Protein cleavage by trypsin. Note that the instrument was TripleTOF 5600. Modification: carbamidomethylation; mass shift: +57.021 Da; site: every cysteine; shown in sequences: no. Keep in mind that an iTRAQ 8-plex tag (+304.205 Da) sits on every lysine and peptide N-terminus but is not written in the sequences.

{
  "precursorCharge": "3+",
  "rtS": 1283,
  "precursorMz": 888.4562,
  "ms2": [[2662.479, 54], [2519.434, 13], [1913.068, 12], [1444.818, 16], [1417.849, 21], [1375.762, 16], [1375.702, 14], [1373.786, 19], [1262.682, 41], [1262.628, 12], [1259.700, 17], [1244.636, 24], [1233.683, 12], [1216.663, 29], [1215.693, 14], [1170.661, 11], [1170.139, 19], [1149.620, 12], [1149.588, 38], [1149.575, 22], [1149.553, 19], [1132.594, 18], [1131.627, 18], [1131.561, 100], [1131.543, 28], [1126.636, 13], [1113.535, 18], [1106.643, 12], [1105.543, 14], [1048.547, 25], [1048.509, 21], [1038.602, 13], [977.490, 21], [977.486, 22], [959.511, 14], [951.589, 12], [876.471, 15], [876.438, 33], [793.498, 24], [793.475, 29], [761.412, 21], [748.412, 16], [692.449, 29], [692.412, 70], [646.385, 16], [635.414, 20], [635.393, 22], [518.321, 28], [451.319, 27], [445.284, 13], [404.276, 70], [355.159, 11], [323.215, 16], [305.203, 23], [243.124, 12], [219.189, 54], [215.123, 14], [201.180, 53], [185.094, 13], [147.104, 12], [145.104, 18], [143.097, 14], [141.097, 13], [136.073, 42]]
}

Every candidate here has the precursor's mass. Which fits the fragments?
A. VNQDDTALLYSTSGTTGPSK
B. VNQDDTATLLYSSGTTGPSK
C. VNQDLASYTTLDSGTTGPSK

Option B. How many b and y ions does each candidate match? 11 for A, 14 for B and 8 for C.

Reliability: 99%
Fragment annotation: 451.319 -> y_1, 635.393 -> y_3, 692.412 -> y_4, 793.475 -> y_5, 404.276 -> b_1, 518.321 -> b_2, 646.385 -> b_3, 761.412 -> b_4, 876.438 -> b_5, 977.486 -> b_6, 1048.509 -> b_7, 1149.575 -> b_8, 1262.628 -> b_9, 1375.762 -> b_10, 1131.561 -> b_8-H2O, 1244.636 -> b_9-H2O, 136.073 -> Y immonium